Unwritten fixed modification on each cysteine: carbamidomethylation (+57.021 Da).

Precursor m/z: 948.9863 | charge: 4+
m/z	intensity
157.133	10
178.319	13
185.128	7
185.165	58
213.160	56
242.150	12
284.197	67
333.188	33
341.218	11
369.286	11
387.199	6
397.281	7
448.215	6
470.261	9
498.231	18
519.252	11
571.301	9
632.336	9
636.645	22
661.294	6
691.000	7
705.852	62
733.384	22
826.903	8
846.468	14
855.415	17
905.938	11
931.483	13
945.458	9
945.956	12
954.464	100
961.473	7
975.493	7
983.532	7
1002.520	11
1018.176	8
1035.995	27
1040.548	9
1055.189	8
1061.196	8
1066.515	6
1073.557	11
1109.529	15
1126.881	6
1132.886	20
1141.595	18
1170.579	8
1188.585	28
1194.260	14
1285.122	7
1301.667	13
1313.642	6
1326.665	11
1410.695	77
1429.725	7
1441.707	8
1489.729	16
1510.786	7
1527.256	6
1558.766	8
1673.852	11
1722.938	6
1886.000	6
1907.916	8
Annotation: -
Top hit: no confident match

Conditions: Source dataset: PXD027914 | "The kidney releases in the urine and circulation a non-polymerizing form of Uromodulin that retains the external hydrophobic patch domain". Sample details: organism: Homo sapiens; method: Orbitrap Fusion Lumos, trypsin digest, EThcD. Protease: trypsin. Fragmentation method: HCD.